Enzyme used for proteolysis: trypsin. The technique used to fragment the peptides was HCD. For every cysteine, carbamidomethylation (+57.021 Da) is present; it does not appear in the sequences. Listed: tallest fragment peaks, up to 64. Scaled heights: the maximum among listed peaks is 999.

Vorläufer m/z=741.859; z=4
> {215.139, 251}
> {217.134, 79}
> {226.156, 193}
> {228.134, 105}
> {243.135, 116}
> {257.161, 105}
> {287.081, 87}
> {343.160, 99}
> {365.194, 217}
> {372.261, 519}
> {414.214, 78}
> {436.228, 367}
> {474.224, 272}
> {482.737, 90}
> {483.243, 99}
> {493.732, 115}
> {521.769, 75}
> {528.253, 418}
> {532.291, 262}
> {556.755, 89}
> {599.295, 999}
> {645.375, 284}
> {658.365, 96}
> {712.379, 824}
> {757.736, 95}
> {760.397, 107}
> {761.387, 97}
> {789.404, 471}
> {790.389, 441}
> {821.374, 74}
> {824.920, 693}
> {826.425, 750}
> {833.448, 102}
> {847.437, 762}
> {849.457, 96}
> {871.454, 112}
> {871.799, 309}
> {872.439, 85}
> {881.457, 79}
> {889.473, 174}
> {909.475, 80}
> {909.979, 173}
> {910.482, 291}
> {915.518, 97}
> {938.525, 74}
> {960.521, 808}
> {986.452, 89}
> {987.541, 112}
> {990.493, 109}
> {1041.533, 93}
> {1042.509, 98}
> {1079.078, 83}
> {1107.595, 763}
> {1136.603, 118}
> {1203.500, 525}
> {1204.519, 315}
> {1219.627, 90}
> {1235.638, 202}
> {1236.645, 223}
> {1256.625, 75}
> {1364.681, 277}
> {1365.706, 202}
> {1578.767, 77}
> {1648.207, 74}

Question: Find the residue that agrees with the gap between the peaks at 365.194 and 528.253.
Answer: Here the gap is 163.059, a match for tyrosine (Y) with its residue mass of 163.063.

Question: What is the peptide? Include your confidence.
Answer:
1. (carb)-AIHYALNCCGLAGGVEQFISDICPKK (very high, 99%)

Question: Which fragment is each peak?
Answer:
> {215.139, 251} ?
> {217.134, 79} ?
> {226.156, 193} internal PK
> {228.134, 105} b(2)
> {243.135, 116} ?
> {257.161, 105} ?
> {287.081, 87} ?
> {343.160, 99} internal GGVE
> {365.194, 217} b(3)
> {372.261, 519} y(3)
> {414.214, 78} internal IHY
> {436.228, 367} ?
> {474.224, 272} ?
> {482.737, 90} ?
> {483.243, 99} ?
> {493.732, 115} b(8)²⁺
> {521.769, 75} ?
> {528.253, 418} b(4)
> {532.291, 262} y(4)
> {556.755, 89} ?
> {599.295, 999} b(5)
> {645.375, 284} y(5)
> {658.365, 96} ?
> {712.379, 824} b(6)
> {757.736, 95} ?
> {760.397, 107} y(6)
> {761.387, 97} ?
> {789.404, 471} y(14)²⁺
> {790.389, 441} ?
> {821.374, 74} ?
> {824.920, 693} y(15)²⁺
> {826.425, 750} b(7)
> {833.448, 102} ?
> {847.437, 762} y(7)
> {849.457, 96} ?
> {871.454, 112} ?
> {871.799, 309} ?
> {872.439, 85} ?
> {881.457, 79} y(16)²⁺
> {889.473, 174} ?
> {909.475, 80} ?
> {909.979, 173} y(17)²⁺
> {910.482, 291} y(17)²⁺ iso1
> {915.518, 97} ?
> {938.525, 74} ?
> {960.521, 808} y(8)
> {986.452, 89} b(8)
> {987.541, 112} ?
> {990.493, 109} ?
> {1041.533, 93} ?
> {1042.509, 98} ?
> {1079.078, 83} ?
> {1107.595, 763} y(9)
> {1136.603, 118} ?
> {1203.500, 525} b(10)
> {1204.519, 315} ?
> {1219.627, 90} ?
> {1235.638, 202} y(10)
> {1236.645, 223} y(10) iso1
> {1256.625, 75} ?
> {1364.681, 277} y(11)
> {1365.706, 202} ?
> {1578.767, 77} ?
> {1648.207, 74} ?

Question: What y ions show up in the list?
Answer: y3, y4, y5, y6, y7, y8, y9, y10, y11, y14, y15, y16 and y17.